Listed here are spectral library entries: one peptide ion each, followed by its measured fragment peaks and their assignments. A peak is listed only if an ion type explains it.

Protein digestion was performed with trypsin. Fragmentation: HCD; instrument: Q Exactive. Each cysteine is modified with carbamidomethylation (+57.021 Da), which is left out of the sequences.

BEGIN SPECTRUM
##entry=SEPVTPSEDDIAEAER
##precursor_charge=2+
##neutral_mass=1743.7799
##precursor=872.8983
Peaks
169.134=19 (int(PV-CO))
175.119=2 (y(1))
189.087=5 (a(2))
197.129=26 (int(PV))
201.123=2 (int(VT))
217.082=9 (b(2))
280.166=13 (int(PVT-H2O))
298.177=43 (int(PVT))
314.136=8 (b(3))
375.199=4 (y(3))
385.208=2 (a(4))
413.204=5 (b(4))
496.241=6 (b(5)-H2O)
514.253=9 (b(5))
575.277=2 (y(5))
616.279=16 (y(11)(2+))
657.793=2 (y(12)-H2O(2+))
666.800=19 (y(12)(2+))
688.366=5 (y(6))
755.856=13 (y(14)-H2O(2+))
764.861=30 (y(14)(2+))
803.384=4 (y(7))
918.418=4 (y(8))
1134.489=6 (y(10))
1231.546=100 (y(11))
1332.597=31 (y(12))
1528.729=4 (y(14))
END SPECTRUM
Assignment confidence: near certain, 99%

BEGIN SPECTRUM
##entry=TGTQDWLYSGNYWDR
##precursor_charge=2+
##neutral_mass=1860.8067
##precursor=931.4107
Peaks
101.071=8 (immonium Q)
159.076=9 (b(2))
175.119=27 (y(1))
230.113=8 (int(TQ))
244.092=7 (int(QD))
345.142=8 (int(TQD))
370.174=10 (b(4)-H2O)
388.184=7 (b(4))
476.227=8 (y(3))
485.200=15 (b(5)-H2O)
503.210=17 (b(5))
671.279=8 (b(6)-H2O)
784.361=9 (b(7)-H2O)
802.373=8 (b(7))
810.351=21 (y(6))
897.386=59 (y(7))
1060.450=100 (y(8))
1173.533=63 (y(9))
1359.615=32 (y(10))
1474.643=23 (y(11))
END SPECTRUM
Assignment confidence: near certain, 99%